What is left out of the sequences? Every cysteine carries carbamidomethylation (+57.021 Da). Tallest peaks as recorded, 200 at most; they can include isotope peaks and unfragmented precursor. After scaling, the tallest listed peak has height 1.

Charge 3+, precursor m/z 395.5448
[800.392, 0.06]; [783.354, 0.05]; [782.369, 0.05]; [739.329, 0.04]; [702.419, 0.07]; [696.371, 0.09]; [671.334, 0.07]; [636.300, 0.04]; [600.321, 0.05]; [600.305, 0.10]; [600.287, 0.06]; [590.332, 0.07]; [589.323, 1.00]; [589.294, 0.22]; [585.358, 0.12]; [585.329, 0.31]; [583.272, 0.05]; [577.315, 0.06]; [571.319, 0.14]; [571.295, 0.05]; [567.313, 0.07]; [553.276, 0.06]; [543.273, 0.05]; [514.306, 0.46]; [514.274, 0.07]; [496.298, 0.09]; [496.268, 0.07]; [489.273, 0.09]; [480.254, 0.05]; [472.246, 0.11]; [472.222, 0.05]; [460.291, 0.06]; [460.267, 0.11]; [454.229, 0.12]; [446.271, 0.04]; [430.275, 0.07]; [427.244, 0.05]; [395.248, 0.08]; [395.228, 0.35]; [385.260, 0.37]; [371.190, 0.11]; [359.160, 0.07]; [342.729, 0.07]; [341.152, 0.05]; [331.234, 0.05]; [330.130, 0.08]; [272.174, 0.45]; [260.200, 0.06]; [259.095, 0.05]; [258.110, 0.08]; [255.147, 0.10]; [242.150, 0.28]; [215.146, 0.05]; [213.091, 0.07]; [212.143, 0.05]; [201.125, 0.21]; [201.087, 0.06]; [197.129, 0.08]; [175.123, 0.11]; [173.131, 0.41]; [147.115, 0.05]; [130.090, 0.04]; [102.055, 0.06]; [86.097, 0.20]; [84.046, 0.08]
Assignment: IQETQAELPR
Reliability: 0.99
Chemical formula: C50H85N15O18
Theoretical neutral mass: 1183.6197 Da
Error: -6.0 ppm
Explained intensity: 42%
Backbone bonds with an ion: 8 of 9
From protein: DNA replication licensing factor MCM6 (MCM6, Q14566)
Position in protein: 208-217
Order taken from the database: I1-Q2
Explained peaks:
84.046  immonium E-H2O
86.097  immonium L/I
102.055  immonium E
175.123  y1
242.150  b2
255.147  y2-NH3
272.174  y2
359.160  internal QET
371.190  b3
385.260  y3
454.229  b4-H2O
472.246  b4
496.298  y4-H2O
514.306  y4
583.272  b5-NH3
585.329  y5
600.305  b5
671.334  b6
696.371  y6-NH3
782.369  b7-H2O
783.354  b7-NH3
800.392  b7

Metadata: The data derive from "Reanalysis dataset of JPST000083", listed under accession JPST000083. The sample originates from Homo sapiens. Conditions of this sample: strain: 414C2 induced pluripotent stem cell line; material: cells. enzyme=trypsin. Recorded on TripleTOF 5600.